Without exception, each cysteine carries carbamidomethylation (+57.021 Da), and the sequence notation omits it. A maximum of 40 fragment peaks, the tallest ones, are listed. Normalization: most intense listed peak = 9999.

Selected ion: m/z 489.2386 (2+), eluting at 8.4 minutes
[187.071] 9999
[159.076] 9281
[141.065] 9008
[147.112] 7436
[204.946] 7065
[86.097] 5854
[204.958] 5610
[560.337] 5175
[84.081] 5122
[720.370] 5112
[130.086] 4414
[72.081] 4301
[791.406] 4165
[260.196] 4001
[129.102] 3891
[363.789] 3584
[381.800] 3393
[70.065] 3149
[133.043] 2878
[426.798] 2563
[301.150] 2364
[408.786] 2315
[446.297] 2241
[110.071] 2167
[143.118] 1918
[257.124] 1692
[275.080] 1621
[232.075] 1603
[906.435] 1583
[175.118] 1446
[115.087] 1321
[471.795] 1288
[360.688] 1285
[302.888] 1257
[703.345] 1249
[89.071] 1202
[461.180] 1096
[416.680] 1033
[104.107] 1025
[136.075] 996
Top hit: AN[Deamidated]ACNSVIK, 99%
Calculated mass: 976.4648 Da; Mass error: -2.2 ppm; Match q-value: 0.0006; Source protein: Sarcoplasmic/endoplasmic reticulum calcium ATPase 2 (Atp2a2, O55143); Protein positions: 468-476; Organism: Mus musculus; Neutral mass: 976.463 Da; Residues whose order the peaks leave open: S6-V7
Labelled peaks: b2 (187.071); a2 (159.076); y1 (147.112); immonium L/I (86.097); y5 (560.337); immonium K-NH3 (84.081); y6 (720.370); y1-NH3 (130.086); immonium V (72.081); y7 (791.406); y2 (260.196); y1-H2O (129.102); immonium C(cam) (133.043); NSV internal (301.150); y4 (446.297); CN internal (275.080); AC internal (232.075); y8 (906.435); y6²⁺ (360.688); y6-NH3 (703.345); CNSV internal (461.180)

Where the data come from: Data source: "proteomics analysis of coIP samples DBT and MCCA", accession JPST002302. The analysed material came from Mus musculus. Sample details: treatment: anti-MCCA antibody pull-down. The protease here was trypsin. Run on Q Exactive, fragmented with HCD.